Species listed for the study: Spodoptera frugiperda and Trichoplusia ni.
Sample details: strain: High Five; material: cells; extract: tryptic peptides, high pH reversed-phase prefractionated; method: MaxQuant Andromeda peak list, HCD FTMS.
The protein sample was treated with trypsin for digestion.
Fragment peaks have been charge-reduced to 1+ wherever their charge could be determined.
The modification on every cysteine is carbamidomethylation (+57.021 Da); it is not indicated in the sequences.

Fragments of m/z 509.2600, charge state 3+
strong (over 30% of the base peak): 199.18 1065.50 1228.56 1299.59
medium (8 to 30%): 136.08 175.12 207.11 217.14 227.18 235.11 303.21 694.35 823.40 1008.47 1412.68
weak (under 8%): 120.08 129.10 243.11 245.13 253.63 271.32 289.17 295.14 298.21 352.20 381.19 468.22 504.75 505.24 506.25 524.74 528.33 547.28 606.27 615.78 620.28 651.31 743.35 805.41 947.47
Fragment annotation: 1065.50 is y9, 1299.59 is y11, 199.18 is a2, 1228.56 is y10, 303.21 is y2, 207.11 is int AY-28, 694.35 is y5, 823.40 is y6, 136.08 is imm. Y, 227.18 is b2, 1008.47 is y8, 175.12 is y1, 1412.68 is y12, 235.11 is int AY, 504.75 is y8^2, 547.28 is y4, 120.08 is imm. F, 606.27 is y10-17^2, 298.21 is b3, 524.74 is y9-17^2, 243.11 is int GGQ
Best match: LLAYGGQEFEDKR, high, 99%
Formula: C68H104N18O22
Precursor mass error: +0.6 ppm
Bonds covered: 10 of 12
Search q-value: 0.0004
From protein: glutathione transferase (LOC113497263, A0A7E5VWQ0)
Organism: Trichoplusia ni
Measured neutral mass: 1524.758 Da
Cleavage: one end was not made by the enzyme